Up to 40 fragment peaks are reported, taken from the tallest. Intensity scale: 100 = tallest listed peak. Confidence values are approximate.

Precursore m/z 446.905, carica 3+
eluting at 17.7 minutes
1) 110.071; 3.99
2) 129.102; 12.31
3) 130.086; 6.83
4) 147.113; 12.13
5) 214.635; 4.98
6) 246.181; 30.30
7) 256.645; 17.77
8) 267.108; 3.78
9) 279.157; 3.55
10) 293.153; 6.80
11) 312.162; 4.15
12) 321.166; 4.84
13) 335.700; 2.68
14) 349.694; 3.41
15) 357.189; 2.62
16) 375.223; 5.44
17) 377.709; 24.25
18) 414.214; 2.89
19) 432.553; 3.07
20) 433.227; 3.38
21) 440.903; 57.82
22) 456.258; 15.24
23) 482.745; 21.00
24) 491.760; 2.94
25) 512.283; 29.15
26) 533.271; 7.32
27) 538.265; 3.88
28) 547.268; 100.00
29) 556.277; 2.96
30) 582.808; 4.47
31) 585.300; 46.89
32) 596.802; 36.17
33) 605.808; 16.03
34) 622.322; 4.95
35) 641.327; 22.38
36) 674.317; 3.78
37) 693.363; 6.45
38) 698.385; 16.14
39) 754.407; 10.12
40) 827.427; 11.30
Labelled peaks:
y1: 147.113
y2: 246.181
y3: 375.223
y4: 512.283
y4(2+): 256.645
y5: 641.327
y5(2+): 321.166
y6: 754.407
y6(2+): 377.709
y8(2+): 491.760
b3: 357.189
b4: 456.258
b5: 585.300
b5(2+): 293.153
b6: 698.385
b6(2+): 349.694
b7: 827.427
b7(2+): 414.214
b8(2+): 482.745
b9(2+): 547.268
b10(2+): 596.802
y1-H2O: 129.102
y1-NH3: 130.086
y5-H2O(2+): 312.162
y7-H2O(2+): 433.227
b9-H2O(2+): 538.265
precursor-H2O(3+): 440.903
int. EH: 267.108
imm. H: 110.071
What it could be:
1. AREVELEHEVK	99%
Molecular formula: C57H95N17O20; Monoisotopic mass: 1337.6939 Da; Explained intensity: 90%; Backbone bonds with an ion: 8 of 10; Observed mass: 1337.693 Da; Residues whose order the peaks leave open: A1-E3

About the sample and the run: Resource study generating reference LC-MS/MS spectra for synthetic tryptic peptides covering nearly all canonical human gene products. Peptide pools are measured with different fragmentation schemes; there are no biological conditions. Experimental condition: run type: standard. These are HCD spectra. These are synthetic peptides, not a digest.